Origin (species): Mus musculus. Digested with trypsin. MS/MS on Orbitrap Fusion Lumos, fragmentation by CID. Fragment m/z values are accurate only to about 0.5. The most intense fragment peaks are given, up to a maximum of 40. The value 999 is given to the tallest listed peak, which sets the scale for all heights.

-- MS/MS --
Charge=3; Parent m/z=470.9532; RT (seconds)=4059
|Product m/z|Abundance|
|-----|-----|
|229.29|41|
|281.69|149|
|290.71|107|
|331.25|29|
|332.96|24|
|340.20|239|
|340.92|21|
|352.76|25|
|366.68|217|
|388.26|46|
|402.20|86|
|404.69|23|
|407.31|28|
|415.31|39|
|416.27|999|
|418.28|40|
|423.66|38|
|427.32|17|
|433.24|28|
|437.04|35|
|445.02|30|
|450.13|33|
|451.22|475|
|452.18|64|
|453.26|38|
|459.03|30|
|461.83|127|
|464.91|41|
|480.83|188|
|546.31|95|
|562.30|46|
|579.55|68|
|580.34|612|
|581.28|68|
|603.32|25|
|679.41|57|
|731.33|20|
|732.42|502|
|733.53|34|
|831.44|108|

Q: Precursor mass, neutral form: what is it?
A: M = (m/z − 1.00728) × 3 = 1409.838 Da.

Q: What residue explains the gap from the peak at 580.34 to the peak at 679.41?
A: The residue mass of valine (V) is 99.07, which matches the gap of 99.07.

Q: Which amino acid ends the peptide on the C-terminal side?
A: Lysine (K)

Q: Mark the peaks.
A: [(451.22, "y1"), (580.34, "y2"), (290.71, "y2(2+)"), (679.41, "y3"), (340.20, "y3(2+)"), (404.69, "y4(2+)"), (418.28, "b1"), (546.31, "b2"), (603.32, "b3"), (732.42, "b4"), (366.68, "b4(2+)"), (831.44, "b5"), (416.27, "b5(2+)"), (480.83, "b6(2+)"), (562.30, "y2-H2O"), (452.18, "y1 M+1"), (581.28, "y2 M+1"), (733.53, "b4 M+1")]

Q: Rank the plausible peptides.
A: [TMTpro]-LQGEVEK[TMTpro]
Conf.: almost certain

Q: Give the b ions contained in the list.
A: b1, b2, b3, b4, b5 and b6.

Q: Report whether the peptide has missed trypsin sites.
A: No, none.

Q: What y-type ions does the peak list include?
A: y1, y2, y3 and y4.